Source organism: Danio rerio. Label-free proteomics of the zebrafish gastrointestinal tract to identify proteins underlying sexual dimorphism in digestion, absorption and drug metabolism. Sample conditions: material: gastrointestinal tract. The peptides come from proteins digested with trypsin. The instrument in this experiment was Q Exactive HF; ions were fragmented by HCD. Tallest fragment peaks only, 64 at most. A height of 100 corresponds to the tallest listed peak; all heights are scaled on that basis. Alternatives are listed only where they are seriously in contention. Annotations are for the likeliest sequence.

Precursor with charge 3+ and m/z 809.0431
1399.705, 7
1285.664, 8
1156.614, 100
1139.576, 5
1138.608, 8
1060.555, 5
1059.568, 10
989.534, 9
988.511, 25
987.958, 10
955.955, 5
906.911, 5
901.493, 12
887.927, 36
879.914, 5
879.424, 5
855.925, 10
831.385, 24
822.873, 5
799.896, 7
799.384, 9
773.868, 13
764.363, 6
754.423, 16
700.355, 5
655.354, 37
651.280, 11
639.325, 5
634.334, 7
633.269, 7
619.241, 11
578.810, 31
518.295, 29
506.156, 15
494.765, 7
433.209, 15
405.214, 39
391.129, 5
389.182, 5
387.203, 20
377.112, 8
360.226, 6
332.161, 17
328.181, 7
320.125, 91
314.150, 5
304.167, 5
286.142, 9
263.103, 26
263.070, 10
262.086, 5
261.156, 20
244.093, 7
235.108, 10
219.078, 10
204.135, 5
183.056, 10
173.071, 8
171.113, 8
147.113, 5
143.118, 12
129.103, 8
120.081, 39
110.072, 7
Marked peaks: y1 +K (147.113), y2 +G (204.135), y3 +G (261.156), y4 +V (360.226), y6 +GT (518.295), y7 +H (655.354), y7++ (328.181), y8 +V (754.423), y9 +F (901.493), y10++ +S (494.765), y11 +A (1059.568), y12 +P (1156.614), y12++ (578.810), y13 +E (1285.664), y14 +N (1399.705), y14++ (700.355), y15++ +M[Oxidation] (773.868), y16++ +D (831.385), y17++ +I (887.927), b2 +FD (263.103), b3 +G (320.125), b4 +L (433.209), b5 +W[Dioxidation] (651.280), b6 +I (764.363), y1-H2O (129.103), y12-H2O (1138.608), y16-CH4SO++ (799.384), y16-NH3++ (822.873), y17-CH4SO++ (855.925), y18-H2O++ (987.958), b5-H2O (633.269), a2 (235.108), a4 (405.214), internal-GL-CO (143.118), internal-GL (171.113), internal-NE (244.093), internal-M[Oxidation]N (262.086), internal-DM[Oxidation] (263.070), internal-DGL (286.142), internal-LW[Dioxidation]-CO (304.167), internal-LW[Dioxidation] (332.161), internal-DM[Oxidation]N (377.112), internal-GLW[Dioxidation] (389.182), internal-M[Oxidation]NE (391.129), internal-DM[Oxidation]NE (506.156), internal-PASFVH (639.325), imm(H) (110.072), imm(F) (120.081)
Top hit: FDGLW[Dioxidation]IDM[Oxidation]NEPASFVHGTVGGK
Estimated confidence: 0.90
PTMs: dioxidation on W5 and oxidation on M8; Calculated mass: 2424.1056 Da; Precursor mass error: +0.8 ppm; Explained intensity: 85%; Bond coverage: 19 of 21; Organism: Danio rerio; Measured neutral mass: 2424.107 Da; Residues the ladder does not order: F1-D2, G17-T18